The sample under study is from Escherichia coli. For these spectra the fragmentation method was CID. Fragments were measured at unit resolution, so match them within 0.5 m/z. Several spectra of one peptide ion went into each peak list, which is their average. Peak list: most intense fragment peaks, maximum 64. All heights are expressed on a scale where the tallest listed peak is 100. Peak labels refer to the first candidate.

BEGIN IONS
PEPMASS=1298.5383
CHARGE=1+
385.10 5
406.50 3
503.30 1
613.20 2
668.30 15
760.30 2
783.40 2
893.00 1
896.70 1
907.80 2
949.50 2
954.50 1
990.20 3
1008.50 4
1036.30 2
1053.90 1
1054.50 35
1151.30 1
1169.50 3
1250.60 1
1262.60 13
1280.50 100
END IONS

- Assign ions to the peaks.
  - 1280.50: parent-H2O
- 1054.50: y10
- 668.30: y6
- 385.10: b4-H2O
- 1008.50: b9
- 1169.50: y11
- 783.40: y7

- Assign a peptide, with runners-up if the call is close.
  EDGTIDFDDGSK
P(correct): 0.99

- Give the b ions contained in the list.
  b9.

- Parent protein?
  Phosphoenolpyruvate carboxykinase (ATP) (pckA, P22259), residues 317 to 328.